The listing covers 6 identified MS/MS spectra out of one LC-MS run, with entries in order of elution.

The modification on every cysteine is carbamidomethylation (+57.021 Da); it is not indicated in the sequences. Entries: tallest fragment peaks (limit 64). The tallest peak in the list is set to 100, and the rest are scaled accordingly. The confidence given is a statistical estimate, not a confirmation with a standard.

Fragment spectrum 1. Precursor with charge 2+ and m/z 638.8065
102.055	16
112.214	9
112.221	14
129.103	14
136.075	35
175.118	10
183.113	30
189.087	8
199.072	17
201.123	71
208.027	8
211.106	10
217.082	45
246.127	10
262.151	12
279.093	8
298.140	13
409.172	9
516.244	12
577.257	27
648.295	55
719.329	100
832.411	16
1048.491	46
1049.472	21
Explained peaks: 175.118 -> y1+ +R; 262.151 -> y2+ +S; 577.257 -> y5+ +GEE; 648.295 -> y6+ +A; 719.329 -> y7+ +A; 832.411 -> y8+ +L; 1048.491 -> y10+ +SE; 211.106 -> b2-H2O+; 298.140 -> b3-H2O+; 102.055 -> a1+; 201.123 -> a2+; 189.087 -> internal-SE-CO; 199.072 -> internal-SE-H2O; 217.082 -> internal-SE
Best match: EVSELAAGEESR - 99%
Precursor mass error: +3.3 ppm

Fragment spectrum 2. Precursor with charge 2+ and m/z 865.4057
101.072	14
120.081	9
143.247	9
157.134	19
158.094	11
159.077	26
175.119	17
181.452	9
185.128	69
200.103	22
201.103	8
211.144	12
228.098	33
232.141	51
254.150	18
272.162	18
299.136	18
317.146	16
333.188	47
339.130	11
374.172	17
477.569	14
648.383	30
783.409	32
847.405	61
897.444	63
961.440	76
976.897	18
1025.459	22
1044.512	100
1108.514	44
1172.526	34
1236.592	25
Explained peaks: 175.119 -> y1+ +R; 232.141 -> y2+ +G; 333.188 -> y3+ +T; 1025.459 -> y9+; 1172.526 -> y10+ +F; 185.128 -> b2+ +IA; 272.162 -> b3+ +S; 158.094 -> y1-NH3+; 254.150 -> b3-H2O+; 157.134 -> a2+; 317.146 -> internal-ASSA; 101.072 -> immonium Q; 120.081 -> immonium F
Best match: IASSAQFNGM(ox)NM(ox)LTGR - 90%
Precursor mass error: +2.6 ppm

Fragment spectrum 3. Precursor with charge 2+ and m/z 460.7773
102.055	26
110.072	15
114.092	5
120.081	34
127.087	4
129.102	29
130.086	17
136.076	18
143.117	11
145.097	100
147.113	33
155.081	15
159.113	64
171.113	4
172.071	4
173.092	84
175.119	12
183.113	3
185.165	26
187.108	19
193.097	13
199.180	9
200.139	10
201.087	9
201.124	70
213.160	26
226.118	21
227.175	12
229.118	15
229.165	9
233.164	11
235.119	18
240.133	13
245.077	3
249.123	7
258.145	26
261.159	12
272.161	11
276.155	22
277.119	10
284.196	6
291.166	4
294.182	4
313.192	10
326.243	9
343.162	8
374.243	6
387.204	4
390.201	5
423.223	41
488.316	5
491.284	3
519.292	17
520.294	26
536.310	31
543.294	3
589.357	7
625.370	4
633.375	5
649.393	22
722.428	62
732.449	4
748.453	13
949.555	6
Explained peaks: 147.113 -> y1+ +K; 276.155 -> y2+ +E; 423.223 -> y3+ +F; 536.310 -> y4+ +L; 649.393 -> y5+ +I; 748.453 -> y6+ +V; 173.092 -> b2+ +TA; 272.161 -> b3+ +V; 129.102 -> y1-H2O+; 130.086 -> y1-NH3+; 258.145 -> y2-H2O+; 155.081 -> b2-H2O+; 145.097 -> a2+; 284.196 -> internal-AVI; 326.243 -> internal-VIL; 374.243 -> internal-ILF; 390.201 -> internal-LFE; 102.055 -> immonium E; 120.081 -> immonium F
Best match: TAVILFEK - 99%
Precursor mass error: +2.4 ppm

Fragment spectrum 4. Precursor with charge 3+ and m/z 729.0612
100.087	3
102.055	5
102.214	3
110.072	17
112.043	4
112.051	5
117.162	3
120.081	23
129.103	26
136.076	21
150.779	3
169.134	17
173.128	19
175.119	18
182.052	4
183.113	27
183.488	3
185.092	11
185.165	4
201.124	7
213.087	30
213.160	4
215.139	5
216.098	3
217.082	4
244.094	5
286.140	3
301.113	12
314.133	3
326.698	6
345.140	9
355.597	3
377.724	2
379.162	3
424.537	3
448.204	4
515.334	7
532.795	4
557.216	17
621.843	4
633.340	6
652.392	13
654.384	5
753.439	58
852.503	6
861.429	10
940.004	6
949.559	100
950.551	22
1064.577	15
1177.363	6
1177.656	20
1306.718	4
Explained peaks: 175.119 -> y1+ +R; 515.334 -> y4+ +NLI; 652.392 -> y5+ +H; 326.698 -> y5++; 753.439 -> y6+ +T; 852.503 -> y7+ +V; 949.559 -> y8+ +P; 1064.577 -> y9+ +D; 532.795 -> y9++; 1177.656 -> y10+ +I; 183.113 -> a2+; 173.128 -> internal-VT-CO; 185.092 -> internal-PD-CO; 201.124 -> internal-VT; 213.087 -> internal-PD; 216.098 -> internal-TN; 217.082 -> internal-DT; 244.094 -> internal-NE; 314.133 -> internal-PDT; 345.140 -> internal-TNE; 557.216 -> internal-PDTNE; 102.055 -> immonium E; 110.072 -> immonium H
Best match: (pyro)-QVPDTNEIKIDPVTHNLIR - 90%
Precursor mass error: +3.6 ppm

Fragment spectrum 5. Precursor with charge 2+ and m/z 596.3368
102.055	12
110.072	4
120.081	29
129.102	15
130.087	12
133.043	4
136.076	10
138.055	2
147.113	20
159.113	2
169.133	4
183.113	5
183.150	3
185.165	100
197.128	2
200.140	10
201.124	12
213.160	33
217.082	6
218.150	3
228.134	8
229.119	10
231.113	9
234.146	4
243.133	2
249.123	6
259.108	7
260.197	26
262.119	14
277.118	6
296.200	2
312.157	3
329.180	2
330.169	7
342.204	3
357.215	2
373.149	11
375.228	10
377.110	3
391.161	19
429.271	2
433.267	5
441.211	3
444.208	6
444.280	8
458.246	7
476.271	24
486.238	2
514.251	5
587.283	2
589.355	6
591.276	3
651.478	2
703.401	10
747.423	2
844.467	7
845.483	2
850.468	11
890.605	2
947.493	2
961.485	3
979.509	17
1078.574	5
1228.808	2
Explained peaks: 147.113 -> y1+ +K; 260.197 -> y2+ +L; 375.228 -> y3+ +D; 476.271 -> y4+ +T; 589.355 -> y5+ +I; 703.401 -> y6+ +N; 850.468 -> y7+ +F; 979.509 -> y8+ +E; 1078.574 -> y9+ +V; 213.160 -> b2+ +IV; 342.204 -> b3+ +E; 129.102 -> y1-H2O+; 130.087 -> y1-NH3+; 357.215 -> y3-H2O+; 185.165 -> a2+; 200.140 -> internal-NI-CO; 201.124 -> internal-VE-CO; 217.082 -> internal-TD; 228.134 -> internal-NI; 229.119 -> internal-VE; 249.123 -> internal-EF-CO; 259.108 -> internal-EF-H2O; 262.119 -> internal-FN; 277.118 -> internal-EF; 312.157 -> internal-ITD-H2O; 329.180 -> internal-NIT; 330.169 -> internal-ITD; 373.149 -> internal-EFN-H2O; 391.161 -> internal-EFN; 444.208 -> internal-NITD; 102.055 -> immonium E; 120.081 -> immonium F
Best match: IVEFNITDLK - 99%
Precursor mass error: +3.7 ppm

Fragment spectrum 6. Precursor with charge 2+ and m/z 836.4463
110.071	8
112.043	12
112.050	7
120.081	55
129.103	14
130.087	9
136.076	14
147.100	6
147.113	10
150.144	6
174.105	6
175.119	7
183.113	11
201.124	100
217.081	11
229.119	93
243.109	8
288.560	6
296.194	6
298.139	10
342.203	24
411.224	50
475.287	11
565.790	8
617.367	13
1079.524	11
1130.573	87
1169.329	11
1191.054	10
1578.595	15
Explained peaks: 147.113 -> y1+ +K; 475.287 -> y4+ +SQL; 617.367 -> y6+ +AA; 1130.573 -> y11+; 565.790 -> y11++; 229.119 -> b2+ +DL; 342.203 -> b3+ +I; 129.103 -> y1-H2O+; 130.087 -> y1-NH3+; 411.224 -> b4-H2O+; 201.124 -> a2+
Best match: DLISIPSAEEAASQLK - 90%
Precursor mass error: +3.2 ppm

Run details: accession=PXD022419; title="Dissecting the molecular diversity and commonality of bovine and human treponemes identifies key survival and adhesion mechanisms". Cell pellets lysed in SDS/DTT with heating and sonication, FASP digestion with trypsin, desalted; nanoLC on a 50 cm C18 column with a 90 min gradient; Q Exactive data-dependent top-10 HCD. The sample: organism: Treponema pedis; material: cell pellet. Digest: trypsin. MS used: Q Exactive.